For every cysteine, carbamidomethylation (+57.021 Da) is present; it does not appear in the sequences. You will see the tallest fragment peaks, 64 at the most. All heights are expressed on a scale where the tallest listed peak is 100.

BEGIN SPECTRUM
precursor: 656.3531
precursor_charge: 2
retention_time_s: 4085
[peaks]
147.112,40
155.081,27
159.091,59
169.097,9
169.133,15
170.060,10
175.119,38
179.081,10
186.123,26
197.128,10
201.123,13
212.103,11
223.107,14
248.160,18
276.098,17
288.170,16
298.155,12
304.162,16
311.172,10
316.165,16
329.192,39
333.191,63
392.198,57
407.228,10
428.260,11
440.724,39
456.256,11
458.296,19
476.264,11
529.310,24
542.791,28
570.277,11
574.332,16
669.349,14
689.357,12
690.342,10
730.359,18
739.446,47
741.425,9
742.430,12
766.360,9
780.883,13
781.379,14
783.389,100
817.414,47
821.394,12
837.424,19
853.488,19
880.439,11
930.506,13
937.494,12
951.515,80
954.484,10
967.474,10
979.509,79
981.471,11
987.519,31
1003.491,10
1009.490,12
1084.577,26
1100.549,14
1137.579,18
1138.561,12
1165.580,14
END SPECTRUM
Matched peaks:
- 147.112: y1 +K
- 333.191: y2 +W
- 529.310: y4 +PV
- 570.277: b4
- 669.349: b5 +V
- 783.389: b6 +N
- 392.198: b6 2+
- 880.439: b7 +P
- 440.724: b7 2+
- 979.509: b8 +V
- 1165.580: b9 +W
- 316.165: y2-NH3
- 766.360: b6-NH3
- 951.515: a8
- 311.172: int(VNP)
- 159.091: Imm-W
Ranking:
1. HRFEVNPVWK: confident, 99%
Chemical formula: C62H90N18O14
Intensity explained: 43%
Protein match: CTP synthase 1 (CTPS1, P17812)
Location: 480-489
Taxon: Homo sapiens
Observed mass: 1310.692 Da
Order not fixed by the main ion series: H1-E4

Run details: In terms of species, the sample is from Homo sapiens. Sample details: material: primary meningeal cells; extract: tryptic digest, total proteome. Peptides were generated by digestion with trypsin. Recorded on Q Exactive HF.